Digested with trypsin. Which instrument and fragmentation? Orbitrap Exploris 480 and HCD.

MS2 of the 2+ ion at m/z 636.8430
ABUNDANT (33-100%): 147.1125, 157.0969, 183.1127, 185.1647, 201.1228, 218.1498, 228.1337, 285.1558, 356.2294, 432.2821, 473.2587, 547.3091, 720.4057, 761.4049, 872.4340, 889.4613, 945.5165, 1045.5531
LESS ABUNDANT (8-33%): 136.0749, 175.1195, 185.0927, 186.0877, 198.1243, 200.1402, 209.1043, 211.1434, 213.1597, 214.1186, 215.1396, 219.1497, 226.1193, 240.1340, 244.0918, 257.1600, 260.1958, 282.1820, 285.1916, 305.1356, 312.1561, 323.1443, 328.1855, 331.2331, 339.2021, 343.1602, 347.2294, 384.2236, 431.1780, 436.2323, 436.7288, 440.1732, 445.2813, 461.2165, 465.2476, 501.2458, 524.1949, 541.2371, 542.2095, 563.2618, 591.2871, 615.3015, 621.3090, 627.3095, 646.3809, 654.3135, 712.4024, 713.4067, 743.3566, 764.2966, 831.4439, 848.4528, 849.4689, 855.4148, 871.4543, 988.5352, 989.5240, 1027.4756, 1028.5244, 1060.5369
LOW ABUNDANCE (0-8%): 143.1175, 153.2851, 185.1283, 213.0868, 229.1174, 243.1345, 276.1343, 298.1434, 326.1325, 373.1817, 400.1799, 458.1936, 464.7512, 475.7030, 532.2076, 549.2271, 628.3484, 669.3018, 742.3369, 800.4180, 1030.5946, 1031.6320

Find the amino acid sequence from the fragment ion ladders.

The precursor appears at m/z 636.8430 with charge 2+; its neutral mass is 1271.671 Da.

y series, reading in from the C-terminus, initial value water plus a proton (19.018):
y1 147.1125: +128.0947 = K
y2 218.1498: +71.0373 = A
y3 331.2331: +113.0833 = L/I
y4 432.2821: +101.0490 = T
y5 547.3091: +115.0270 = D
y6 646.3809: +99.0718 = V
y7 761.4049: +115.0240 = D
y8 889.4613: +128.0564 = Q
y9 988.5352: +99.0739 = V
y10 1045.5531: +57.0179 = G
Subtract the last y ion from the whole peptide (MH+): 227.13 = maybe A + R, or L/I + N, or Q + V; order not shown

b ladder from the N-terminus, baseline proton = 1.007:
b 228.1337: +227.1264 = maybe A + R, or L/I + N, or Q + V; order not shown
b 285.1558: +57.0221 = G
b 384.2236: +99.0678 = V
b 627.3095: +243.0859 = maybe D + Q, or E + N, or G + W; order not shown

Sequence with mass gaps: [227.1264 Da]GVQDVDTLAK. Each L may be isoleucine.

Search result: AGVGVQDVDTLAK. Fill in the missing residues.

227.1264: AGV, 227.127 by calculation
Calculated mass 1271.672 Da; observed 1271.671 Da.

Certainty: confident
Peak assignments: 1045.55 [y10]; 285.16 [b4]; 147.11 [y1]; 889.46 [y8]; 761.40 [y7]; 872.43 [y8-NH3]; 356.23 [a5]; 218.15 [y2]; 547.31 [y5]; 157.10 [int. GV]; 432.28 [y4]; 201.12 [y2-NH3]; 228.13 [b3]; 646.38 [y6]; 257.16 [a4]; 871.45 [y8-H2O]; 214.12 [int. GVG]; 200.14 [a3]; 331.23 [y3]; 431.18 [int. DVDT]; 988.54 [y9]; 343.16 [int. VQD]; 244.09 [int. QD]; 384.22 [b5]; 1028.52 [y10-NH3]; 215.14 [int. TL]; 436.23 [y8-H2O++]; 627.31 [b7]; 400.18 [int. GVQD]; 185.13 [int. LA]
Likely interfering peptide: VLDPQFQGQIK, charge 2, m/z 636.85; its peaks: 213.16 [b2]; 260.20 [y2]; 328.19 [b3]; 720.41 [y6]; 945.52 [y8]; 1060.54 [y9]